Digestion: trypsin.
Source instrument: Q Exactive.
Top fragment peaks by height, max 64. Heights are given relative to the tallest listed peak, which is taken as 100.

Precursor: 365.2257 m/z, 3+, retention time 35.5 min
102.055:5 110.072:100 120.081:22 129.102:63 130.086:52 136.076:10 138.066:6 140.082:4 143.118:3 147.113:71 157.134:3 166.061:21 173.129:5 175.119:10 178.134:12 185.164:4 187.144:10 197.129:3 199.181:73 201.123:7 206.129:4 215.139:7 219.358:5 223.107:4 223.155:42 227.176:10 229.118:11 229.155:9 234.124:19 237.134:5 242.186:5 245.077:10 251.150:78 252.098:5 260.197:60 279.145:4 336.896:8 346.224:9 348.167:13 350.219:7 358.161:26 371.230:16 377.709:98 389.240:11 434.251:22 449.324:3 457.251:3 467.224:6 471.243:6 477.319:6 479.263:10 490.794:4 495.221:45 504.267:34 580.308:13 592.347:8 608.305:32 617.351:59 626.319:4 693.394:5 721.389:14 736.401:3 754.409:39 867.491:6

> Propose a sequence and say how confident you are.
LLLHIDELK
Confidence in the match: 99%

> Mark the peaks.
Imm-E 102.06
Imm-H 110.07
y1-H2O 129.10
y1-NH3 130.09
y1 147.11
a2 199.18
internal ID-CO 201.12
internal LH-CO 223.16
b2 227.18
internal ID 229.12
y2-H2O 242.19
internal DE 245.08
internal LH 251.15
y2 260.20
internal IDE 358.16
y3-H2O 371.23
y6(2+) 377.71
y3 389.24
y7(2+) 434.25
a4 449.32
internal IDEL 471.24
b4 477.32
internal LHID 479.26
y8(2+) 490.79
internal HIDE 495.22
y4 504.27
y5 617.35
y6-H2O 736.40
y6 754.41
y7 867.49

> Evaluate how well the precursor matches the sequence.
The error is +0.9 ppm, given a calculated m/z of 365.2254.

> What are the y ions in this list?
y1, y2, y3, y4, y5, y6, y7 and y8.

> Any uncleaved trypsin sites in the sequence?
No.

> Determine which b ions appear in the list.
b2 and b4.